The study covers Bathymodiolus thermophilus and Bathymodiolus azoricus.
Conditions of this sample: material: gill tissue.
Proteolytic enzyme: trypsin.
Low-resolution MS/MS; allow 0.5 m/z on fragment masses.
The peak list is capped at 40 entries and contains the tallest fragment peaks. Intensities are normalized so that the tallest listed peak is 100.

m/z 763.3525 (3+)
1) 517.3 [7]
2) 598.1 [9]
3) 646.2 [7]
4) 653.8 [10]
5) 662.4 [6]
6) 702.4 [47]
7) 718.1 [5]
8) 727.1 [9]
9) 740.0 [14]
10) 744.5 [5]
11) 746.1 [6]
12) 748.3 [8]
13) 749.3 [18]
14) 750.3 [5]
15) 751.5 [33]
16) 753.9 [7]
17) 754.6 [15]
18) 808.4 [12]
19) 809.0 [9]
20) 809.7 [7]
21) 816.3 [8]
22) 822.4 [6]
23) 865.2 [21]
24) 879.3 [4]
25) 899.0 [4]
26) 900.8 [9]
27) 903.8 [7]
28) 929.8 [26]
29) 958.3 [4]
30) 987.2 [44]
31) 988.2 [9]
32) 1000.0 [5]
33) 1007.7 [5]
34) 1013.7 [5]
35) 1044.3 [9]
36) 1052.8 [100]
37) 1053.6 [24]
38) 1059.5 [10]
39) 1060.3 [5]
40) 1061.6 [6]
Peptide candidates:
1. ALMDELYEEYKKEEMPNR (90%)
Molecular formula: C99H154N24O34S2
Calculated mass: 2287.0501 Da
Mass error: -6.3 ppm
Intensity explained: 55%
Bonds covered: 10 of 17
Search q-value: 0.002
Residues the ladder does not order: L6-Y7, Y10-E13, M15-R18
Fragment annotation: 517.3: y4; 598.1: y9^2; 646.2: y5; 662.4: y10^2; 702.4: y16^3; 727.1: y11^2; 740.0: y17^3; 808.4: y12^2 or a7; 865.2: y13^2; 929.8: y14^2; 987.2: y15^2; 1052.8: y16^2